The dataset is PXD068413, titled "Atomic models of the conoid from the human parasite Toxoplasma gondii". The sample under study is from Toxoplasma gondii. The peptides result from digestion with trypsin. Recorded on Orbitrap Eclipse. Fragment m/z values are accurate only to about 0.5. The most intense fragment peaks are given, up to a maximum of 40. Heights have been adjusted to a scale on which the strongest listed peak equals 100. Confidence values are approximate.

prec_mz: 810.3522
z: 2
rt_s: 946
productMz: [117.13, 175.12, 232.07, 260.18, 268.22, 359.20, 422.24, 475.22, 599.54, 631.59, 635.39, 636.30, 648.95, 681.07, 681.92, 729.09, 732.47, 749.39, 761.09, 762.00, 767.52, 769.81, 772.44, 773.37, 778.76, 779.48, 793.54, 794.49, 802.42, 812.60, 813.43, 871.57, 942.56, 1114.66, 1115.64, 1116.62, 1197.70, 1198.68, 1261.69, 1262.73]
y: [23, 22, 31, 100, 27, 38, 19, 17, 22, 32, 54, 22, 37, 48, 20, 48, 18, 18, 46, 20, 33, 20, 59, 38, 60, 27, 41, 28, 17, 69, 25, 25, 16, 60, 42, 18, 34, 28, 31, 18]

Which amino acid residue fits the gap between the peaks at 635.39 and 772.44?
The distance between the peaks is 137.05, which fits the residue mass of histidine (H), 137.06.

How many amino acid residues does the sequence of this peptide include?
14 amino acid residues.

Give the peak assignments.
* 475.22 = y4
* 635.39 = y5 +C(cam)
* 772.44 = y6 +H
* 871.57 = y7 +V
* 942.56 = y8 +A
* 1114.66 = y10 +GD
* 1261.69 = y11 +M(ox)
* 631.59 = y11++
* 681.07 = y12++ +V
* 761.09 = y13++ +C(cam)
* 260.18 = b2 +VC(cam)
* 359.20 = b3 +V
* 749.39 = b7
* 232.07 = a2
* 636.30 = y5 13C
* 773.37 = y6 13C
* 1115.64 = y10 13C
* 1262.73 = y11 13C

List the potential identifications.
{"VC(cam)VM(ox)GDAVHC(cam)EQAK": "99%"}

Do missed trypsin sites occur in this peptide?
There are none.

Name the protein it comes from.
Ribosomal protein (RPL10A, A0A125YJN7), residues 64 to 77.

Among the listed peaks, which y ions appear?
y4, y5, y6, y7, y8, y10, y11, y12 and y13.

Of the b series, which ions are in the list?
b2, b3 and b7.